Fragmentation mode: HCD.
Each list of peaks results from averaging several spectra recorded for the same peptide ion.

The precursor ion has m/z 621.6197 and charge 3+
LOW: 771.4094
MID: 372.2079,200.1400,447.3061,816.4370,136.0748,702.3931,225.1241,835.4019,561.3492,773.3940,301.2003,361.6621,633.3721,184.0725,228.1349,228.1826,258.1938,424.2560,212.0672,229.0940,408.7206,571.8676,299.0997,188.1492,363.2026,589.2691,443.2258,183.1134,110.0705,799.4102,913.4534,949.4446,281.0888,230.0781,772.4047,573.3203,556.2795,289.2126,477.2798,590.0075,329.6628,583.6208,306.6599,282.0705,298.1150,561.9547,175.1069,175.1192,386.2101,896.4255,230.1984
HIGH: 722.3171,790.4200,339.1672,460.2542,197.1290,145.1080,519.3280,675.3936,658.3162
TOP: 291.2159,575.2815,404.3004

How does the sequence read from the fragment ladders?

Neutral precursor mass: 1861.837 Da, from m/z 621.6197 at charge 3+.

y series, read from the C-terminus, starting from water plus a proton (19.018):
y1 291.2159: +272.1981 = K(+144.10)
y2 404.3004: +113.0845 = L/I
y3 519.3280: +115.0276 = D
y4 633.3721: +114.0441 = N
Intact peptide (MH+) less the final y ion: 1229.47 = a stretch of undetermined residues

b-ion ladder, read starting at the N-terminus, from a single proton (1.007):
b1 258.1938: +257.1865 = L/I with the terminal +144.10
b3 460.2542: +202.0604 = a gap that may be A + M, or C + V, or D + S (this step gives no order)
b4 575.2815: +115.0273 = D
b5 722.3171: +147.0356 = M(+15.99)
b6 835.4019: +113.0848 = L/I
b7 949.4446: +114.0427 = N

Given the precursor mass, the b ion at 949.4446 and the y ion at 633.3721 break bonds that are 281.04 apart: a stretch of undetermined residues

Combined: [+144.1021]-L[gap 202.0604]DM[+15.9949]LN[gap 281.04]NDLK[+144.1021]. These steps give only the mass of each gap. L is written for L/I.

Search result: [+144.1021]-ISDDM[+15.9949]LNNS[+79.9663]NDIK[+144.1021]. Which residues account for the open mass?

The gap of 202.0604 is SD, calculated 202.059.
The gap of 281.04 is NS[+79.9663], calculated 281.041.
The peptide's calculated mass is 1861.837 Da.

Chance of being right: 0.99
Fragment annotation: [(291.2159, "y1"), (575.2815, "b4"), (404.3004, "y2"), (722.3171, "b5"), (460.2542, "b3"), (145.1080, "intact tag"), (519.3280, "y3"), (658.3162, "b5-CH4SO"), (200.1400, "int(LN-CO)"), (816.4370, "y6-H3PO4"), (702.3931, "y5-H3PO4"), (835.4019, "b6"), (633.3721, "y4"), (228.1349, "int(LN)"), (258.1938, "b1"), (229.0940, "int(NN)"), (408.7206, "y6-H3PO4^2+"), (949.4446, "b7"), (230.0781, "int(ND)"), (230.1984, "a1"), (771.4094, "b6-CH4SO")]